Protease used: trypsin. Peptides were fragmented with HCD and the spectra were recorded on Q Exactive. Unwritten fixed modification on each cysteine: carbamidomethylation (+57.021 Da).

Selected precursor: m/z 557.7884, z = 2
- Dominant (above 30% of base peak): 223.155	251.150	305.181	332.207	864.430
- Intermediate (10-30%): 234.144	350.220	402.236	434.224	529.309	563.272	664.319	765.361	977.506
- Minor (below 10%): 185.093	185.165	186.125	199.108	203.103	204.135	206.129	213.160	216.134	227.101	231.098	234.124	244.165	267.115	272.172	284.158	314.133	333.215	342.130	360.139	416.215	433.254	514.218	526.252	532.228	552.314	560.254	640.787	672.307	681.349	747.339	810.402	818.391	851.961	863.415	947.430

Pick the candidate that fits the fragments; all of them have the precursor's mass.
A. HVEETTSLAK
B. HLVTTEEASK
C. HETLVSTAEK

Candidate B. Ion types: b and y; matched: 1 for A, 13 for B and 1 for C.

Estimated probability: 99%
Ion assignments: 223.155 is a2, 251.150 is b2, 864.430 is y8, 332.207 is b3-H2O, 305.181 is y3, 765.361 is y7, 234.144 is y2, 977.506 is y9, 434.224 is y4, 350.220 is b3, 664.319 is y6, 563.272 is y5, 810.402 is b7, 231.098 is internal TE, 360.139 is internal TEE, 681.349 is b6, 203.103 is internal TT, 342.130 is internal TEE-H2O, 552.314 is b5, 433.254 is b4-H2O, 863.415 is b8-H2O, 216.134 is y2-H2O, 416.215 is y4-H2O, 185.165 is internal LV-CO, 213.160 is internal LV, 185.093 is internal TT-H2O